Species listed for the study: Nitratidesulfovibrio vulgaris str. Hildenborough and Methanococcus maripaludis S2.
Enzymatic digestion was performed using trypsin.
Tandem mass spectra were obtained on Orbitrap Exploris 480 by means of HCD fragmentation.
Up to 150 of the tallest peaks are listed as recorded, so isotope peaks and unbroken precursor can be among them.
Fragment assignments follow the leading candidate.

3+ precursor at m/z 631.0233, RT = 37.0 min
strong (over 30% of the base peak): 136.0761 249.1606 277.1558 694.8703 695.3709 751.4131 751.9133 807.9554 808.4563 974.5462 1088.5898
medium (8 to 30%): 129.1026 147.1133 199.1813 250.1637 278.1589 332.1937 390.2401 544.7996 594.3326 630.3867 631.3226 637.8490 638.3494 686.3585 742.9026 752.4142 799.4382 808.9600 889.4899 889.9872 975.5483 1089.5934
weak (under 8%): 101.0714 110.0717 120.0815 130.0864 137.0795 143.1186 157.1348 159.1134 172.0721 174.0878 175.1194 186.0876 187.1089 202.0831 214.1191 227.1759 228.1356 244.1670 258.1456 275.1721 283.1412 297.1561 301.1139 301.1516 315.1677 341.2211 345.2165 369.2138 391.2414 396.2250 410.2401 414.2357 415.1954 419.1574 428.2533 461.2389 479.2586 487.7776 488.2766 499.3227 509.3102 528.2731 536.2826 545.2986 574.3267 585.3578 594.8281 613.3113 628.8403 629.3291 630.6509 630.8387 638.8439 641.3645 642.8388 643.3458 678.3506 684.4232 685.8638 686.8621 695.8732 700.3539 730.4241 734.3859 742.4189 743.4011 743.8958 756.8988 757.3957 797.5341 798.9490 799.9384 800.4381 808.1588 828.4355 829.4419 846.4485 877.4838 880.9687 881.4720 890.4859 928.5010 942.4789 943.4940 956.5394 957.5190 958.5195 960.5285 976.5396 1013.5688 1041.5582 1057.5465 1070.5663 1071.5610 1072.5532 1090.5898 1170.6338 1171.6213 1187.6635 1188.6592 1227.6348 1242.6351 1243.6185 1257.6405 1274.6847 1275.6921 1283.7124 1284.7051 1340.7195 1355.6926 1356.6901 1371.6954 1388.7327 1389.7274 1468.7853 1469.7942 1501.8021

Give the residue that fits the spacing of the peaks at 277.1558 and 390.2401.
The gap amounts to 113.0843; the matching residue is leucine or isoleucine (L/I) at residue mass 113.0841.

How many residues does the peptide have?
The peptide has 16 residues.

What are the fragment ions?
249.1606 [a2+]; 807.9554 [y14++]; 751.4131 [y13++]; 277.1558 [b2+]; 694.8703 [y12++]; 136.0761 [Imm-Y]; 808.4563 [y14++ iso1]; 751.9133 [y13++ iso1]; 974.5462 [y8+]; 695.3709 [y12++ iso1]; 1088.5898 [y9+]; 637.8490 [y11++]; 889.4899 [y15++]; 390.2401 [b3+]; 332.1937 [y3+]; 889.9872 [y15++ iso1]; 1089.5934 [y9+ iso1]; 975.5483 [y8+ iso1]; 199.1813 [LL-CO internal]; 686.3585 [y12-NH3++]; 638.3494 [y11++ iso1]; 129.1026 [y1-H2O+]; 544.7996 [y9++]; 147.1133 [y1+]; 594.3326 [y10++]; 799.4382 [y14-NH3++]; 250.1637 [a2+ iso1]; 742.9026 [y13-NH3++]; 808.9600 [y14++ iso2]; 752.4142 [y13++ iso2]; 278.1589 [b2+ iso1]; 487.7776 [y8++]; 227.1759 [LL internal]; 1274.6847 [y11+]; 1071.5610 [y9-NH3+]; 1388.7327 [y12+]; 799.9384 [y14-NH3++ iso1]; 1187.6635 [y10+]; 695.8732 [y12++ iso2]; 957.5190 [y8-NH3+]; 545.2986 [y9++ iso1]; 202.0831 [NS internal]; 283.1412 [NSV-H2O internal]; 301.1516 [NSV internal]; 315.1677 [y3-NH3+]; 743.4011 [y13-NH3++ iso1]; 1170.6338 [y10-NH3+]; 686.8621 [y12-NH3++ iso1]; 228.1356 [LN internal]; 1389.7274 [y12+ iso1]; 130.0864 [y1-NH3+]; 1188.6592 [y10+ iso1]; 341.2211 [LLN internal]; 461.2389 [y4+]; 1275.6921 [y11+ iso1]; 730.4241 [y6+]; 120.0815 [Imm-F]; 890.4859 [y15++ iso2]; 488.2766 [y8++ iso1]; 137.0795 [Imm-Y iso1]; 574.3267 [y5+]; 685.8638 [y12-H2O++]; 428.2533 [LLNS internal]; 956.5394 [y8-H2O+]; 258.1456 [y2-NH3+]; 159.1134 [SV-CO internal]; 958.5195 [y8-NH3+ iso1]; 800.4381 [y14-NH3++ iso2]; 880.9687 [y15-NH3++]; 415.1954 [NSVN internal]; 1090.5898 [y9+ iso2]; 414.2357 [LNSV internal]; 391.2414 [b3+ iso1]; 536.2826 [y9-NH3++]; 186.0876 [GQ internal]; 479.2586 [y8-NH3++]; 174.0878 [NS-CO internal]; 628.8403 [y11-H2O++]; 275.1721 [y2+]; 798.9490 [y14-H2O++]; 101.0714 [Imm-Q]; 881.4720 [y15-NH3++ iso1]; 1371.6954 [y12-NH3+]; 214.1191 [VN internal]; 187.1089 [SV internal]

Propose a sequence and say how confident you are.
LYLLNSVNPFRLEGQK [almost certain, 99%]

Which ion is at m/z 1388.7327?
At m/z 1388.7327 the ion is y12+, which denotes the last 12 residues (NSVNPFRLEGQK), charge 1+.

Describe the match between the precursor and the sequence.
The theoretical value, m/z 631.0194, yields a relative error of +6.2 ppm.

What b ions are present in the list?
b2 and b3.

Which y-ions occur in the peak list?
y1, y2, y3, y4, y5, y6, y8, y9, y10, y11, y12, y13, y14 and y15.